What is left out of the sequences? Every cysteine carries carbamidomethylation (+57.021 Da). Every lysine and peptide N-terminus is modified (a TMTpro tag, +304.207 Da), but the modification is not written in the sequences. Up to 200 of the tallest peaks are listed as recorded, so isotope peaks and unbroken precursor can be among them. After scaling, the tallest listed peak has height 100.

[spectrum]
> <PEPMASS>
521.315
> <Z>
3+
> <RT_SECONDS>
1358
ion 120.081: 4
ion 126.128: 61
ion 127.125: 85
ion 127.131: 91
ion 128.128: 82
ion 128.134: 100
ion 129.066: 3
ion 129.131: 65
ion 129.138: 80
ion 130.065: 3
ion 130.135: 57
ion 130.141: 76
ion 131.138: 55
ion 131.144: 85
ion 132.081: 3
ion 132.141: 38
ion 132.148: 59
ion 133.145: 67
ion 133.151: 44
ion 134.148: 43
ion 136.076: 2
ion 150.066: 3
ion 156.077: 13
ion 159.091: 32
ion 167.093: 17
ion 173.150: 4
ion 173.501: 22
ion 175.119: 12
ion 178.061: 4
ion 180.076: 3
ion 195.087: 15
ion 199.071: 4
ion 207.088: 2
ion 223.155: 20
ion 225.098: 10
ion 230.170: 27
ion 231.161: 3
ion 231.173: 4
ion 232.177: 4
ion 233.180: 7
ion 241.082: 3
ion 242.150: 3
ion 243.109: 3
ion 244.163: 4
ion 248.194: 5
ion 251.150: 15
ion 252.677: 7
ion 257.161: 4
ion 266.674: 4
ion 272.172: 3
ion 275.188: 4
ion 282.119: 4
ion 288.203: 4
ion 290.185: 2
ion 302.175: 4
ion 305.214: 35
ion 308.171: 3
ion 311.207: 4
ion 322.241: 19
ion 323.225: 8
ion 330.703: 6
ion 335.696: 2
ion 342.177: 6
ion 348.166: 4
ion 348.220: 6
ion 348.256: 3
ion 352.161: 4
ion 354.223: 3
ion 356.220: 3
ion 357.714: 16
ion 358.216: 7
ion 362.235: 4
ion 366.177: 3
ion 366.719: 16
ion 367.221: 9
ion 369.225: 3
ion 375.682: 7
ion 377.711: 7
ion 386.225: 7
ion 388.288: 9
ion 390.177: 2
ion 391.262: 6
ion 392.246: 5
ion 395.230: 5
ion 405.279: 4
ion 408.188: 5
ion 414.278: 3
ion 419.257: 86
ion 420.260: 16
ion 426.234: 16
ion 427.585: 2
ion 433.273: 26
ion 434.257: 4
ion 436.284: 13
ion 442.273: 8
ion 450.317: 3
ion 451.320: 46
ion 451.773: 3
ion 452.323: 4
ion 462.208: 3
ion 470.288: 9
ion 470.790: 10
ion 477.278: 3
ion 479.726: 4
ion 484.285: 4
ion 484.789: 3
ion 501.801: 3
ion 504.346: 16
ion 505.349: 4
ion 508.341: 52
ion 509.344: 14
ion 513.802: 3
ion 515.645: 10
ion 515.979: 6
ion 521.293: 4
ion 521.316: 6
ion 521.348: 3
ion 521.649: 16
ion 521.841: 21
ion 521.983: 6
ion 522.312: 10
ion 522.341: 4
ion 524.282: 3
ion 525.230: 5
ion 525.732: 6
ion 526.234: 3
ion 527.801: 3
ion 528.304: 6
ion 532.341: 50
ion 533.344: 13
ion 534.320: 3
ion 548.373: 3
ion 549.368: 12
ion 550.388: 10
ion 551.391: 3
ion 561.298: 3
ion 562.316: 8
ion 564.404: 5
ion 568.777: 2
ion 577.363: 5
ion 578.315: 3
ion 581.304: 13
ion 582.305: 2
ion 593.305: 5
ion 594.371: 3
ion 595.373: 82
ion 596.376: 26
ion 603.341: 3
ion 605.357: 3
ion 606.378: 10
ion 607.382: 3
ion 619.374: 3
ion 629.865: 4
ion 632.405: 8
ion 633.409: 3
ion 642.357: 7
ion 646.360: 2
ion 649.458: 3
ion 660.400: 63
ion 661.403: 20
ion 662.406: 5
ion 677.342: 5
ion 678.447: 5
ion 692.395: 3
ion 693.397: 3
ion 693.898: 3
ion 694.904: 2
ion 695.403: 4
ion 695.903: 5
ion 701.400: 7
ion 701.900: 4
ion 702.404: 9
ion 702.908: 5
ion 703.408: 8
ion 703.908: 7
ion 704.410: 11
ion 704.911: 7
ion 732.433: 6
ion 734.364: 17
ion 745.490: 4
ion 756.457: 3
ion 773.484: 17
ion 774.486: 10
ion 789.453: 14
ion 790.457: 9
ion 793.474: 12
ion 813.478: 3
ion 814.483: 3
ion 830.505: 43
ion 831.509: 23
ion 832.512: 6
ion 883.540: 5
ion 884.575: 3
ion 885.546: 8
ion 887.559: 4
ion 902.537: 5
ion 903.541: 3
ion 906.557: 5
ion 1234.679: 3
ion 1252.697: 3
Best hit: NIQLGHSGK (0.99)
Modifications: only the fixed ones
Formula: C56[13C]14H118N16[15N]4O19
Calculated mass: 1560.9233 Da
Bonds covered: 8 of 8
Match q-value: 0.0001
Order not fixed by the main ion series: none
Peak assignments:
* 126.128 = reporter
* 127.125 = reporter
* 127.131 = reporter
* 128.128 = reporter
* 128.134 = reporter
* 129.131 = reporter
* 129.138 = reporter
* 130.135 = reporter
* 130.141 = reporter
* 131.138 = reporter
* 131.144 = reporter
* 132.141 = reporter
* 132.148 = reporter
* 133.145 = reporter
* 133.151 = reporter
* 134.148 = reporter
* 167.093 = internal GH-CO
* 195.087 = internal GH
* 207.088 = internal HS-H2O
* 225.098 = internal HS
* 242.150 = internal IQ
* 282.119 = internal GHS
* 305.214 = tag ion
* 308.171 = internal LGH
* 357.714 = y4-H2O++
* 358.216 = y4-H2O++ M+1
* 366.719 = y4++
* 367.221 = y4++ M+1
* 386.225 = y5-H2O++
* 391.262 = a1
* 395.230 = y5++
* 419.257 = b1
* 420.260 = b1 M+1
* 451.320 = y1
* 451.773 = y6++
* 452.323 = y1 M+1
* 484.285 = b6++
* 484.789 = b6++ M+1
* 504.346 = a2
* 505.349 = a2 M+1
* 508.341 = y2
* 509.344 = y2 M+1
* 521.316 = precursor+++
* 527.801 = b7++
* 532.341 = b2
* 533.344 = b2 M+1
* 577.363 = y3-H2O
* 595.373 = y3
* 596.376 = y3 M+1
* 632.405 = a3
* 633.409 = a3 M+1
* 660.400 = b3
* 661.403 = b3 M+1
* 662.406 = b3 M+2
* 732.433 = y4
* 745.490 = a4
* 756.457 = b4-NH3
* 773.484 = b4
* 774.486 = b4 M+1
* 789.453 = y5
* 790.457 = y5 M+1
* 813.478 = b5-NH3
* 814.483 = b5-NH3 M+1
* 830.505 = b5
* 831.509 = b5 M+1
* 832.512 = b5 M+2
* 902.537 = y6
* 903.541 = y6 M+1

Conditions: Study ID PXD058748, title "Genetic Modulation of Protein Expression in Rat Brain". The sample originates from Rattus norvegicus. Experimental condition: material: whole brain. Digestion protease: trypsin. The instrument in this experiment was Orbitrap Fusion; ions were fragmented by HCD.